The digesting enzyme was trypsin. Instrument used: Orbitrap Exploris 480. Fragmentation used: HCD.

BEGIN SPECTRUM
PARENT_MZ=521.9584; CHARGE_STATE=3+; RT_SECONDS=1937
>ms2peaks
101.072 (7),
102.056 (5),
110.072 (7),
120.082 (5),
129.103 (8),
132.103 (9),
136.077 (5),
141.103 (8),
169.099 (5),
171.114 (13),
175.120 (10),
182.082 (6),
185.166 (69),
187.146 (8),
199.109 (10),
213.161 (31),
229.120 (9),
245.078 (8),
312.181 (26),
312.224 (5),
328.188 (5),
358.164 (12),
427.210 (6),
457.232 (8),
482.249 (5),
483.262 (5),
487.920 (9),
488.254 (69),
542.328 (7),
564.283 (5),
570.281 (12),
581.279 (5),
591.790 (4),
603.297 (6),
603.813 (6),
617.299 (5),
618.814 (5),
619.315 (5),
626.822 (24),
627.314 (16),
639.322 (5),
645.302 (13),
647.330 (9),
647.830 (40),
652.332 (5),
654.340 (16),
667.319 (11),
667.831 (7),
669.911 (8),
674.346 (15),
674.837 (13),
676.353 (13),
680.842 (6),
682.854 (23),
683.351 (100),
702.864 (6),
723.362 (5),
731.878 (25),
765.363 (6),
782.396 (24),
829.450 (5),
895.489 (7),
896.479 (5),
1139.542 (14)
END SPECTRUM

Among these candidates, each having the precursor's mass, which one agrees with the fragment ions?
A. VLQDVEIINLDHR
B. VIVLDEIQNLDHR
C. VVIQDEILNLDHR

Select B (VIVLDEIQNLDHR). Matching the b and y ions to the spectrum gives 6 for A, 12 for B and 7 for C.

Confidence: very high, 99%
Fragment ions: 175.120 y(1); 312.181 y(2); 427.210 y(3); 654.340 y(5); 782.396 y(6); 895.489 y(7); 1139.542 y(9); 570.281 y(9)^2+; 626.822 y(10)^2+; 676.353 y(11)^2+; 213.161 b(2); 312.224 b(3); 765.363 y(6)-NH3; 667.831 y(11)-NH3^2+; 185.166 a(2); 328.188 int VLD; 358.164 int LDE; 457.232 int VLDE; 101.072 immonium Q; 102.056 immonium E; 110.072 immonium H